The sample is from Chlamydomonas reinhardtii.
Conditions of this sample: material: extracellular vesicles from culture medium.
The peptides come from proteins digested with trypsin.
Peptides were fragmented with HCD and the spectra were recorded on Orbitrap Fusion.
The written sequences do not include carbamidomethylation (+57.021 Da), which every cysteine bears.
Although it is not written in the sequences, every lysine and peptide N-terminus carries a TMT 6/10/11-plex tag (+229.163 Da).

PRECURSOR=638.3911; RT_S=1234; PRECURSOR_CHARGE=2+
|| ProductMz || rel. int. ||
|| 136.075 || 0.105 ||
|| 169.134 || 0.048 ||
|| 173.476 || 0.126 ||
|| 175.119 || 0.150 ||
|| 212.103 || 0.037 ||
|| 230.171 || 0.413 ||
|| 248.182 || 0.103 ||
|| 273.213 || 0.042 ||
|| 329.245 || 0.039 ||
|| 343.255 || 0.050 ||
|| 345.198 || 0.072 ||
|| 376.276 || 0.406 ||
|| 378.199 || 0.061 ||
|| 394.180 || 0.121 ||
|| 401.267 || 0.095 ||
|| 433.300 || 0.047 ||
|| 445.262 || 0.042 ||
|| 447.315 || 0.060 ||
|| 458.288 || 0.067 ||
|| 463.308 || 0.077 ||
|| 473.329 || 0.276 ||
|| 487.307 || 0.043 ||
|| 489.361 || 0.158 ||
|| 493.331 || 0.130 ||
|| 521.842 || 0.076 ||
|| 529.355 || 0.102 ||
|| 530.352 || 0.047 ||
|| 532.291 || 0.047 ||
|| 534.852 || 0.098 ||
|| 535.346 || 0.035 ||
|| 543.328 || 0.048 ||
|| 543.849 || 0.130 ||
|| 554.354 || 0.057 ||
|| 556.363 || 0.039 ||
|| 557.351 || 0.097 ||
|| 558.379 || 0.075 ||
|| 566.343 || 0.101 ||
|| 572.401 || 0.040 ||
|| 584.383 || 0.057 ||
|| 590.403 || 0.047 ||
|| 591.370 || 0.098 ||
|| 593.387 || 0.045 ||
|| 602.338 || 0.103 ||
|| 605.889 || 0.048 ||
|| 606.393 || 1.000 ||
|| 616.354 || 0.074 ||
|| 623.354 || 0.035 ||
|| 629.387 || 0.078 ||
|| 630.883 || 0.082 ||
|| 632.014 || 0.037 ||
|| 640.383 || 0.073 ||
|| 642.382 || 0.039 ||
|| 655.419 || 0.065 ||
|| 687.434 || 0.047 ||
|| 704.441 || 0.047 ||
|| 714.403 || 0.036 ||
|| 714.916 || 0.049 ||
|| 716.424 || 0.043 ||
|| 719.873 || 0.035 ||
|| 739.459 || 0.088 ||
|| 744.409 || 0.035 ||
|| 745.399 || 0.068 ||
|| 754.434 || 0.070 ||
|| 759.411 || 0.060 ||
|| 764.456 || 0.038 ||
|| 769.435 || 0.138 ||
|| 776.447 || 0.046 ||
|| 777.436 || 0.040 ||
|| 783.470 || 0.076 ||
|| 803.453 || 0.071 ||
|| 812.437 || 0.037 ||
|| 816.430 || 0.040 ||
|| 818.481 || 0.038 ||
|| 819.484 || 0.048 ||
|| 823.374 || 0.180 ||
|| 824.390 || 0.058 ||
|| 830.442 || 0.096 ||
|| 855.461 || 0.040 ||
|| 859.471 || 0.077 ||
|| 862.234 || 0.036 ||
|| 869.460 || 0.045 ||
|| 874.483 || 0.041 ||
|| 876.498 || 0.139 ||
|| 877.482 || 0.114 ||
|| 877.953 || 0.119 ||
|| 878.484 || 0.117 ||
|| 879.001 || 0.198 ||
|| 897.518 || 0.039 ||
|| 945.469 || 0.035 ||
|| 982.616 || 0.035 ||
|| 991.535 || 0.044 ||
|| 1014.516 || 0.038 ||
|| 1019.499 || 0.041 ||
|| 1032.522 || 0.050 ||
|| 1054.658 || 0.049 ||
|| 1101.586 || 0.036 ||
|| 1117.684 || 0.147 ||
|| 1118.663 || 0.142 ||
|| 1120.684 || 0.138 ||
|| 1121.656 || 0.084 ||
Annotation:
mz,ion
606.393,prec-CH4SO^2
230.171,tag ion
376.276,y(1)
473.329,y(2)
529.355,a(3)
557.351,b(3)
739.459,b(5)-CH4SO
629.387,prec-H2O^2
345.198,b(1)
803.453,b(5)
458.288,b(2)
572.401,y(3)
Proposed peptide: DLVM[+15.9949]VPK
Estimated probability: 0.90
Also possible: none
Precursor mass error: +0.2 ppm
Explained intensity: 30%
Cleavages seen: 6 of 6
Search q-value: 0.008
Source protein: Serine/threonine-protein phosphatase (CHLRE_01g050850v5, A0A2K3E839)
Residues: 825-831
Precursor neutral mass: 1274.768 Da
Order not shown by the fragments: none